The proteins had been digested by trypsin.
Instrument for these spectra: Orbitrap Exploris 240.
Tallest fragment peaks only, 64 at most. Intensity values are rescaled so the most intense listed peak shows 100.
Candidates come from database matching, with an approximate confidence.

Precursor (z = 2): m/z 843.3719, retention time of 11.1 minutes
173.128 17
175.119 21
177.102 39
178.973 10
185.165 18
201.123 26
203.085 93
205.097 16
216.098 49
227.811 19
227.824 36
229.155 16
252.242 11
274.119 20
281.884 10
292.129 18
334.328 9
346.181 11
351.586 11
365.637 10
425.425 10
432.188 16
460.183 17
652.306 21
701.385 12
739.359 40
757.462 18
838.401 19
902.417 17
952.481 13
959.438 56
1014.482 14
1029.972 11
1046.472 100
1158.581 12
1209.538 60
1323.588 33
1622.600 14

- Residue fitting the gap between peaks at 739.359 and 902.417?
  Here the gap is 163.058, a match for tyrosine (Y) with its residue mass of 163.063.

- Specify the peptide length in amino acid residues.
  Residue count: 15.

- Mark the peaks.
  y1 = 175.119 | y6 = 739.359 | y7 = 902.417 | y8 = 959.438 | y9 = 1046.472 | y10 = 1209.538 | y11 = 1323.588 | b2 = 205.097 | b3 = 292.129 | b3-H2O = 274.119 | b5-NH3 = 460.183 | a2 = 177.102

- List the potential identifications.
  * GFSANYSGYGFTQMR: 99%

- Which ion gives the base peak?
  Ion: y9. m/z: 1046.472. Corresponds to the last 9 residues (SGYGFTQMR), charge 1+.

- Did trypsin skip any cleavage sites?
  No missed sites.